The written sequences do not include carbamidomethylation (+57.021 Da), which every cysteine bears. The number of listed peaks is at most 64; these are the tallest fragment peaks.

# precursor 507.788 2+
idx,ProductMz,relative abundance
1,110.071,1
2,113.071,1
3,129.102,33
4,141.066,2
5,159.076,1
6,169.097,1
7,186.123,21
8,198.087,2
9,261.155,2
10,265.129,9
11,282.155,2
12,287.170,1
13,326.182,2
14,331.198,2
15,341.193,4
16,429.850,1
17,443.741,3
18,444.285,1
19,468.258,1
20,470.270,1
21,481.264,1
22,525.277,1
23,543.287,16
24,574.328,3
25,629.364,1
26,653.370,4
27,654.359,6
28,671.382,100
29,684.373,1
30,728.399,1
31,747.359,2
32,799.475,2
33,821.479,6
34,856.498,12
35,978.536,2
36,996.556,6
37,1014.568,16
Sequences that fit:
1) GTGKPSRPSK - very high
Modified residues: none | Molecular formula: C42H75N15O14 | Calculated monoisotopic mass: 1013.5618 Da | Explained intensity: 78% | Cleavages seen: 5 of 9 | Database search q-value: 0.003 | Source protein: Titin (Ttn, A2ASS6) | Protein's organism: Mus musculus | Neutral mass: 1013.561 Da | Stretches of unproven order: G1-T2, S6-R7, P8-K10
Interpreted peaks: 331.198 -> y3, 574.328 -> y5, 671.382 -> y6, 799.475 -> y7, 856.498 -> y8, 159.076 -> b2, 684.373 -> b7, 129.102 -> y1-H2O, 470.270 -> y4-NH3, 653.370 -> y6-H2O, 654.359 -> y6-NH3, 141.066 -> b2-H2O, 198.087 -> b3-H2O, 326.182 -> b4-H2O, 1014.568 -> prec, 186.123 -> internal GK, 287.170 -> internal TGK, 341.193 -> internal PSR, 525.277 -> internal PSRPS

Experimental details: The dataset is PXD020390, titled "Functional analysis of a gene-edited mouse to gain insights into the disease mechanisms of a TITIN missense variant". Organism of origin: Mus musculus. Recorded for this sample: material: heart. The enzyme used for digestion was trypsin. These spectra were measured on Q Exactive.